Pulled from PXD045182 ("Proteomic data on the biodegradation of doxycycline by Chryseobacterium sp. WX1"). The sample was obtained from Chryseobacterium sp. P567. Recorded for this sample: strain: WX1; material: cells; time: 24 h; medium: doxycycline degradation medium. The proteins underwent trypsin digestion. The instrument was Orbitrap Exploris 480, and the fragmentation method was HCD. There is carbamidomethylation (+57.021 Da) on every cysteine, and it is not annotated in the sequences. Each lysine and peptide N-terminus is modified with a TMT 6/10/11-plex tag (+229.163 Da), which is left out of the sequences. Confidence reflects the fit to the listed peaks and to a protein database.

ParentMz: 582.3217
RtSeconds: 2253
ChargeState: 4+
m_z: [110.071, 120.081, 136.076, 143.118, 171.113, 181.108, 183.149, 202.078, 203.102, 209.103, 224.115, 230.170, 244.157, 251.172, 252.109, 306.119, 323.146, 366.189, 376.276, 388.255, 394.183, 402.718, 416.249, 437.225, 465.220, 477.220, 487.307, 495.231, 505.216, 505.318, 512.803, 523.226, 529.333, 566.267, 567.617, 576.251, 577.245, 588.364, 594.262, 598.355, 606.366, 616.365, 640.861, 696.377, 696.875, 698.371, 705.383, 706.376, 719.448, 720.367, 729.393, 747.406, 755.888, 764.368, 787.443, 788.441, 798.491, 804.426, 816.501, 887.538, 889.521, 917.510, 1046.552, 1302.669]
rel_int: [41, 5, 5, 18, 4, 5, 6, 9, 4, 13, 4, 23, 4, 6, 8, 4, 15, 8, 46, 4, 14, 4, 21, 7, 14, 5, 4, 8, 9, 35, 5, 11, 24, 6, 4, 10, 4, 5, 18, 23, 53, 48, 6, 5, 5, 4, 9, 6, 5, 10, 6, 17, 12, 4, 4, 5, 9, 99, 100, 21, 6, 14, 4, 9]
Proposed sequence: WISMGIEAANHAPITEK
Confidence: 99%
Mods: only the fixed ones | Theoretical neutral mass: 2325.2557 Da | Explained intensity: 81% | Backbone bonds with an ion: 14 of 16
Marked peaks:
376.28 y1
505.32 y2
606.37 y3
719.45 y4
816.50 y5
887.54 y6
512.80 y7^2
640.86 y10^2
705.38 y11^2
416.25 b1
529.33 b2
616.37 b3
747.41 b4
804.43 b5
917.51 b6
1046.55 b7
1302.67 b10
720.37 b11^2
755.89 b12^2
487.31 y2-H2O
244.16 y2-H2O^2
798.49 y5-H2O
696.38 y11-H2O^2
696.88 y11-NH3^2
598.36 b3-H2O
729.39 b4-H2O
388.26 a1
889.52 a6
143.12 int(GI-CO)
171.11 int(GI)
181.11 int(HA-CO)
209.10 int(HA)
224.12 int(NH-CO)
252.11 int(NH)
323.15 int(ANH)
394.18 int(AANH)
110.07 immonium H
230.17 tag ion